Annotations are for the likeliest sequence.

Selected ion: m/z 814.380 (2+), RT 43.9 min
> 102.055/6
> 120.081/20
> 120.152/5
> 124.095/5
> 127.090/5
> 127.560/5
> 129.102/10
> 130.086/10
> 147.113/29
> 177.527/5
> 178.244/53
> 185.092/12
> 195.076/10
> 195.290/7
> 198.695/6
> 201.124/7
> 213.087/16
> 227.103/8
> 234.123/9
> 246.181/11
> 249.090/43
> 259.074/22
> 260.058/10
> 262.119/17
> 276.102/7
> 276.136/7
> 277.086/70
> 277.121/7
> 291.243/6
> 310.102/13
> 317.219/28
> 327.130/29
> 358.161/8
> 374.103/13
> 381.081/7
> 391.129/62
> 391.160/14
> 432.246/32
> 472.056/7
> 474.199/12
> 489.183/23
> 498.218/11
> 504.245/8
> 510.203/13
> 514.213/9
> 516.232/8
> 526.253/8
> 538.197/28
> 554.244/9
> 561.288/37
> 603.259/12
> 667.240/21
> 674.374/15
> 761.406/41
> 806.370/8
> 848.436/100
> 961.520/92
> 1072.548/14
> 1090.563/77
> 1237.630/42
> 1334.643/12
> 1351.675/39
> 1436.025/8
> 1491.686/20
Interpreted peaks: 102.055 (imm. E); 120.081 (imm. F); 129.102 (y1-18); 130.086 (y1-17); 147.113 (y1); 201.124 (internal LS); 213.087 (b2-64); 234.123 (internal NF-28); 246.181 (y2); 249.090 (a2); 259.074 (b2-18); 262.119 (internal NF); 277.086 (b2); 317.219 (y3); 327.130 (b3-64); 358.161 (internal IED); 374.103 (b3-17); 391.129 (b3); 391.160 (internal ENF); 432.246 (y4); 474.199 (b4-64); 504.245 (internal NFEL); 510.203 (a4); 538.197 (b4); 561.288 (y5); 667.240 (b5); 674.374 (y6); 761.406 (y7); 848.436 (y8); 961.520 (y9); 1072.548 (y10-18); 1090.563 (y10); 1237.630 (y11); 1334.643 (y12-17); 1351.675 (y12)
Peptide: M[Oxidation]ENFELSSIEDAVK
Confidence: secure
Chemical formula: C69H110N16O27S; Matched intensity: 77%; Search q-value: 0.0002; Protein match: Riboflavin biosynthesis protein RibBA (ribBA, A0A2A6EET6); Location: 1-14; Species: Prevotella intermedia; Measured neutral mass: 1626.745 Da; Order not shown by the fragments: M1-E2

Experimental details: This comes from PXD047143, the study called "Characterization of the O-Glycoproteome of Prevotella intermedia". The sample under study is from Prevotella intermedia ATCC 25611 = DSM 20706. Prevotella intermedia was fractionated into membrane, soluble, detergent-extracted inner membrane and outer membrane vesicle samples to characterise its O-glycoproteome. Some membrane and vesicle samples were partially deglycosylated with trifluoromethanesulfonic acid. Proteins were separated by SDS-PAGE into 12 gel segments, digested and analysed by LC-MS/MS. Sample details: strain: ATCC 25611. Protease: trypsin. The spectra come from Orbitrap Fusion Lumos, and fragmentation was by HCD.